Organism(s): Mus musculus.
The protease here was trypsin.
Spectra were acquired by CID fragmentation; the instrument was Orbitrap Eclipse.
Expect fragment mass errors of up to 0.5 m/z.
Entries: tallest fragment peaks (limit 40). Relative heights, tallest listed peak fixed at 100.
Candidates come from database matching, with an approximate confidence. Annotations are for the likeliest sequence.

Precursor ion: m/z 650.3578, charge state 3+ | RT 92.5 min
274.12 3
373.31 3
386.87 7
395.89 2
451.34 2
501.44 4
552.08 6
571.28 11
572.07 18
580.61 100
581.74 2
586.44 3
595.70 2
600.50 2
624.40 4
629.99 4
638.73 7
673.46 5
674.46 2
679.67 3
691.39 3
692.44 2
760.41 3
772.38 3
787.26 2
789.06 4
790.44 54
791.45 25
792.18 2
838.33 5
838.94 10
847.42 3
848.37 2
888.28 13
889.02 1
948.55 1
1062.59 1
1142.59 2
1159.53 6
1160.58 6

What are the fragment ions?
y2: 274.12
y3: 373.31
y5: 600.50
y6: 760.41
y7: 847.42
y8: 948.55
y9: 1062.59
y10: 1159.53
y10 2+: 580.61
y11 2+: 629.99
b3: 691.39
b4: 790.44
b11 2+: 789.06
b12 2+: 838.33
b13 2+: 888.28
y10-NH3: 1142.59
y10-H2O 2+: 571.28
y10-NH3 2+: 572.07
b4-H2O: 772.38
b3 M+1: 692.44
b4 M+1: 791.45
y7 M+1: 848.37

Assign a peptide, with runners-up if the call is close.
1. [TMTpro]-IWSVPNTSC[Carbamidomethyl]VQVVR, probability 99%

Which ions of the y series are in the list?
y2, y3, y5, y6, y7, y8, y9, y10 and y11.

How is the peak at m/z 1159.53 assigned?
The annotation at m/z 1159.53 is y10, which stands for the last 10 residues (PNTSCVQVVR), charge 1+.